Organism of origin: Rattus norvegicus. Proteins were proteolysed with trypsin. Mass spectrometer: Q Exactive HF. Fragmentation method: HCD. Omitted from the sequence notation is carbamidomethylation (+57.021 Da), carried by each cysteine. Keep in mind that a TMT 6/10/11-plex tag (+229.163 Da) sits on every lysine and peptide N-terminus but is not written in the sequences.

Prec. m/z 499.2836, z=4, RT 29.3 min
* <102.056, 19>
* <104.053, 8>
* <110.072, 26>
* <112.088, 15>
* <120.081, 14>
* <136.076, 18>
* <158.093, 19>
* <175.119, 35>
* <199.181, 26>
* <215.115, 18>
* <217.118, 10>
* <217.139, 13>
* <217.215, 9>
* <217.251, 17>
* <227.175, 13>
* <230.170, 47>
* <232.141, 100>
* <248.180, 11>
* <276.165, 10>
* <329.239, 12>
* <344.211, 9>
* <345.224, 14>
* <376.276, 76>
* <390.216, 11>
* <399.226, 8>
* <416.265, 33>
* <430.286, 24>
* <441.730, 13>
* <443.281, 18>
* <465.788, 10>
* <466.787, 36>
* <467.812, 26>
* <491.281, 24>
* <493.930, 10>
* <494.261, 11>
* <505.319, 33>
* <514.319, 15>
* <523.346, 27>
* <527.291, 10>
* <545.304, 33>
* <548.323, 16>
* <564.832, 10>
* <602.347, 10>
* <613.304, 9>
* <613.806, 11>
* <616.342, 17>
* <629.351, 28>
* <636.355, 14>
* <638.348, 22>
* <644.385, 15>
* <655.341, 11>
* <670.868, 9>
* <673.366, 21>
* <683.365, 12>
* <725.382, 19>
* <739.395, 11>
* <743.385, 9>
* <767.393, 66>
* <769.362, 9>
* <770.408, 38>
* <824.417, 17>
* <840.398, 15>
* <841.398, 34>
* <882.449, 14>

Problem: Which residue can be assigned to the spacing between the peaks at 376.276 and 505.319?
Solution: A difference of 129.043 is observed; it matches glutamate (E), residue mass 129.043.

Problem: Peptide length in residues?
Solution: 11 residues in total.

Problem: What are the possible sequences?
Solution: {"LSPEDKETMEK": "very strong, 99%"}

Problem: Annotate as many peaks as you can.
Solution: 376.276 y1+, 505.319 y2+, 636.355 y3+, 430.286 b2+, 564.832 b6++, 629.351 b7++, 725.382 y8-H2O++, 670.868 b8-H2O++, 102.056 Imm-E, 104.053 Imm-M, 230.170 intact tag

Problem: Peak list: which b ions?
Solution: b2, b6 and b7.

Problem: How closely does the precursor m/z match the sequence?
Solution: Theory gives m/z 499.2825; the error is then +2.1 ppm.

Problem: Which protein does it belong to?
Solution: Endoplasmic reticulum chaperone BiP (Hspa5, P06761), residues 586 to 596.

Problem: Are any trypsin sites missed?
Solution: 1, on the C-terminal side of K6.